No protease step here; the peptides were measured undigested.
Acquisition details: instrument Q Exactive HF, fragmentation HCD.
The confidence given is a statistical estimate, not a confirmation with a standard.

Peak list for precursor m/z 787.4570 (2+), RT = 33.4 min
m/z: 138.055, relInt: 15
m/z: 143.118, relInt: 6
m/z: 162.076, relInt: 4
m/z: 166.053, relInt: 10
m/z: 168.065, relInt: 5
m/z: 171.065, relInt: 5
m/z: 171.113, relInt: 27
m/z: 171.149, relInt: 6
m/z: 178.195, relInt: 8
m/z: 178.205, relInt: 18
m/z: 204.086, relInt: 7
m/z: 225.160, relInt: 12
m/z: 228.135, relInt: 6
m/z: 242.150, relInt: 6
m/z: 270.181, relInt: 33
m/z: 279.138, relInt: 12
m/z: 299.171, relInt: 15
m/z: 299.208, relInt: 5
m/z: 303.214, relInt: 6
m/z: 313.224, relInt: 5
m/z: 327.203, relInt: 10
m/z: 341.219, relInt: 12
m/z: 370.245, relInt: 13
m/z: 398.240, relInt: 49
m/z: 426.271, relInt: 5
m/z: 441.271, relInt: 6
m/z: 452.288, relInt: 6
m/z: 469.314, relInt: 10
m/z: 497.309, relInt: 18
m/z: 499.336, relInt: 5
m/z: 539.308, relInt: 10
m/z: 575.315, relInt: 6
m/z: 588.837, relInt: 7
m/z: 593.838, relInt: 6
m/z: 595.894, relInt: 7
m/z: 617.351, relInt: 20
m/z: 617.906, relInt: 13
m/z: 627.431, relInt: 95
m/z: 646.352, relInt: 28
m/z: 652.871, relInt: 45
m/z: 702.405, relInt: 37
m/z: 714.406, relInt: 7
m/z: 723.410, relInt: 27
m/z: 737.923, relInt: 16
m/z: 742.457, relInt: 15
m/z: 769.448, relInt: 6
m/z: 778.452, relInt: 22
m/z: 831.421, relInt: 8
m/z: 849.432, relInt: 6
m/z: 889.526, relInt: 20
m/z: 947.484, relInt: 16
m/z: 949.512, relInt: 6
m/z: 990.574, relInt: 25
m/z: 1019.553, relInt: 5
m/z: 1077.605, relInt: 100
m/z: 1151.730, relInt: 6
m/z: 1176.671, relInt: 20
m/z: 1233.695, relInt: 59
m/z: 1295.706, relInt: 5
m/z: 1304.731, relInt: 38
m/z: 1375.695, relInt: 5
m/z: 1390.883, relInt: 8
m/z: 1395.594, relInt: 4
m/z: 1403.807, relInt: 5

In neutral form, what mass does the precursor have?
Neutral mass = 2 × (m/z − 1.00728) = 1572.899 Da.

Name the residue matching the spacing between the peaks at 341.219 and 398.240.
Here the gap is 57.021, a match for glycine (G) with its residue mass of 57.021.

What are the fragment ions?
143.118 → a2
171.113 → b2
228.135 → internal VAG
242.150 → internal AVA
270.181 → b3
299.171 → internal AVAG
303.214 → y2
313.224 → a4
327.203 → internal VAGV
341.219 → b4
370.245 → a5
398.240 → b5
469.314 → a6
497.309 → b6
539.308 → y9²⁺
588.837 → y10²⁺
617.351 → y11²⁺
627.431 → y5
652.871 → y12²⁺
702.405 → y13²⁺
714.406 → b14²⁺
737.923 → y14²⁺
742.457 → y6
778.452 → precursor-H2O²⁺
889.526 → y7
947.484 → b10
990.574 → y8
1077.605 → y9
1176.671 → y10
1233.695 → y11
1304.731 → y12
1403.807 → y13

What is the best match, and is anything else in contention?
VAVAGVSTFDPVKRK (prob. 0.99)

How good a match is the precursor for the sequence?
From the calculated m/z, 787.4567, an error of +0.4 ppm follows.

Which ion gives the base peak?
The ion y9 gives the peak at m/z 1077.605; it corresponds to the last 9 residues (STFDPVKRK), charge 1+.

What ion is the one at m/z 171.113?
The ion observed at m/z 171.113 is b2. It represents the first 2 residues (VA), charge 1+.

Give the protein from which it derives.
Ultraviolet-B-repressible protein (LOC112284044, A0A7I4EAW8), residues 114 to 128 (shared; other genes: 2).